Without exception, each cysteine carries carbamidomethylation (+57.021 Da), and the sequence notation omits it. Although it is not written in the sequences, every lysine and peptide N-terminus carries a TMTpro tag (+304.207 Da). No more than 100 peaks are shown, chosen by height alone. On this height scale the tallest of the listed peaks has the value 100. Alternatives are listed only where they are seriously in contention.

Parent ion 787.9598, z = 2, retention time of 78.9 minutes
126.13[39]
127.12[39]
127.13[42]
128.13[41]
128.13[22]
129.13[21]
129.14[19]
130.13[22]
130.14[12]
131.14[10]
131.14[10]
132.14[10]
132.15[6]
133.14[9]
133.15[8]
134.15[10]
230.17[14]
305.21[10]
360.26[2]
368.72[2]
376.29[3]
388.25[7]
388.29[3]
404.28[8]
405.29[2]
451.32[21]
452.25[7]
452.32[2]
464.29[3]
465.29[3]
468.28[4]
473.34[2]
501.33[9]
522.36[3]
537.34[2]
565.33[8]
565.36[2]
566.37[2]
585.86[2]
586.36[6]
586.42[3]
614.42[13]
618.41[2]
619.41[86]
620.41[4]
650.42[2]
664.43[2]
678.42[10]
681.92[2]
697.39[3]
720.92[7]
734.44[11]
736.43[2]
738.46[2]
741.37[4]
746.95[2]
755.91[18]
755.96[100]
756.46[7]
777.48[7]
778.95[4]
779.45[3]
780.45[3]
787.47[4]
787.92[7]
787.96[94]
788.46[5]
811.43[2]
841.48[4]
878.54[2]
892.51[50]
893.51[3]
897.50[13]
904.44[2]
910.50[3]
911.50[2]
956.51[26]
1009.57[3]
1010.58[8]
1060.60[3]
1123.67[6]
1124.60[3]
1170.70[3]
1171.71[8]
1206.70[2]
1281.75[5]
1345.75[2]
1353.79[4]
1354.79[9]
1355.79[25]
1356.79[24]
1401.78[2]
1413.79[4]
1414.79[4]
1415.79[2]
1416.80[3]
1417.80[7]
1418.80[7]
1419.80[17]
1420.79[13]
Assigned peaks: precursor-CH4SO 2+ (755.96); precursor 2+ (787.96); y3 (619.41); b5-CH4SO (892.51); reporter (127.13); reporter (128.13); reporter (127.12); reporter (126.13); b5 (956.51); reporter (128.13); reporter (130.13); reporter (129.13); y1 (451.32); reporter (129.14); y5 (897.50); b3-CH4SO (614.42); reporter (130.14); y4 (734.44); reporter (131.14); reporter (132.14); intact tag (305.21); b3 (678.42); reporter (134.15); reporter (131.14); b2-CH4SO (501.33); reporter (133.14); y6 (1010.58); reporter (133.15); b2 (565.33); b1 (452.25); b4-CH4SO (777.48); precursor-CH4SO 2+ iso1 (756.46); reporter (132.15); y7 (1123.67); precursor 2+ iso1 (788.46); b4 (841.48); precursor-H2O 2+ (778.95); y3 iso1 (620.41); y2 (522.36); precursor-H2O 2+ iso1 (779.45); b5-CH4SO iso1 (893.51); b7 (1124.60); b7-CH4SO (1060.60); a3 (650.42); y1 iso1 (452.32); a2 (537.34)
Leading candidate: M[Oxidation]LIYDPAK
ID confidence: 99%
PTMs: oxidation on M1; Molecular formula: C60[13C]14H121N11[15N]4O19S; Precursor error: +1.0 ppm; Explained intensity: 75%; Cleavages seen: 7 of 7; From protein: Cyclin-dependent kinase 1 (CDK1, P06493); Protein positions: 267-274; Order taken from the database: none

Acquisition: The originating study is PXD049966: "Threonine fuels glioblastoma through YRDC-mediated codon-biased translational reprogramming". Organism of origin: Homo sapiens. Sample details: strain: GSC456; material: glioblastoma stem cells; health: glioblastoma; fraction: 04. Protease: trypsin. The instrument was Orbitrap Fusion Lumos, and the fragmentation method was HCD.